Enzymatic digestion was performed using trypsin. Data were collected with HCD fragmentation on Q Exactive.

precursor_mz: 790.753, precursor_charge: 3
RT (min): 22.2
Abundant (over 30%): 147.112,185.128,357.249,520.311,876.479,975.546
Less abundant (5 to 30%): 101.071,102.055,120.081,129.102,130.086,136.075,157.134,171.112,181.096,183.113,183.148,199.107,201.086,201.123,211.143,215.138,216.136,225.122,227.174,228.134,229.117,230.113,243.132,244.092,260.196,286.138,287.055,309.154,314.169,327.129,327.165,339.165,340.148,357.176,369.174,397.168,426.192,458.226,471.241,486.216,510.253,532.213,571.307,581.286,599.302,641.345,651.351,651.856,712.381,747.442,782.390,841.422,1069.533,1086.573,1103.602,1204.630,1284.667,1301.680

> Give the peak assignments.
101.071 Imm-Q | 102.055 Imm-E | 129.102 y1-H2O | 130.086 y1-NH3 | 136.075 Imm-Y | 147.112 y1 | 157.134 a2 | 171.112 internal-GI | 181.096 internal-PT-H2O | 183.148 internal-PI-CO | 185.128 b2 | 199.107 internal-PT | 201.086 internal-AE | 201.123 internal-LD-CO | 211.143 internal-PI | 215.138 internal-LE-CO | 225.122 internal-LE-H2O | 227.174 internal-IL | 228.134 internal-QV | 229.117 internal-LD | 230.113 internal-TQ | 243.132 internal-LE | 244.092 internal-EN | 260.196 y2 | 286.138 internal-N(deam)GI | 309.154 internal-PTQ-H2O | 314.169 b3 | 327.165 internal-PTQ | 339.165 internal-QVE-H2O | 357.176 internal-QVE | 357.249 y3 | 471.241 internal-LELD | 486.216 b5 | 520.311 y4 | 571.307 a6 | 581.286 b6-H2O | 599.302 b6 | 651.351 y11²⁺ | 651.856 y11²⁺ iso1 | 712.381 b7 | 747.442 y6 | 841.422 b8 | 876.479 y7 | 975.546 y8 | 1069.533 b10 | 1086.573 y9-NH3 | 1103.602 y9 | 1284.667 y11-NH3

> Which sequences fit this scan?
LAEN(deam)GILELDPTQVENIYPIK 98%

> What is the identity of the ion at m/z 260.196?
m/z 260.196 represents y2, namely the last 2 residues (IK), charge 1+.

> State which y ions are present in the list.
y1, y2, y3, y4, y6, y7, y8, y9 and y11.

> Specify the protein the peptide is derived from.
Elongation factor Ts, mitochondrial (tsfm, Q54LV3, Dictyostelium discoideum), residues 154 to 174.